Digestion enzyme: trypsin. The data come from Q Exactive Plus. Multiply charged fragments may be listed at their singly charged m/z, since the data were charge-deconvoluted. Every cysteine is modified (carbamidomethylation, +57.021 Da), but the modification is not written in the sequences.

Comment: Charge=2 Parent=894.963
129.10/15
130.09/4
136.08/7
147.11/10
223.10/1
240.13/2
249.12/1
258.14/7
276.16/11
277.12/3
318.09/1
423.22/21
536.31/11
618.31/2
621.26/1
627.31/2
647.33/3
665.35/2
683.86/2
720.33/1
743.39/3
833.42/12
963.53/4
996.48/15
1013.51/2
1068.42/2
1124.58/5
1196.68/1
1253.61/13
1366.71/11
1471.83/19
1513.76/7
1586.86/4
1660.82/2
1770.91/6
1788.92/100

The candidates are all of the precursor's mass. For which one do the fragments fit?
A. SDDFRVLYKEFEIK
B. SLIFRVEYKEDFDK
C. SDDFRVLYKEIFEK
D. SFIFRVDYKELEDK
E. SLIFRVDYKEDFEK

Answer: C, SDDFRVLYKEIFEK. The counts of b and y ions that match are 13 for A, 1 for B, 18 for C, 1 for D and 6 for E.

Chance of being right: 0.99
Peak assignments: 1788.92 [parent], 423.22 [y3], 1471.83 [y11], 129.10 [y1-H2O], 996.48 [b8], 1253.61 [b10], 833.42 [b7], 536.31 [y4], 1366.71 [b11], 276.16 [y2], 147.11 [y1], 136.08 [imm Y], 258.14 [y2-H2O], 1513.76 [b12], 1124.58 [b9], 1586.86 [y12], 130.09 [y1-NH3], 277.12 [FE internal], 647.33 [y5-H2O], 627.31 [b10 2+], 683.86 [b11 2+], 618.31 [b10-H2O 2+], 665.35 [y5], 720.33 [b6], 318.09 [b3], 621.26 [b5], 249.12 [FE-CO internal]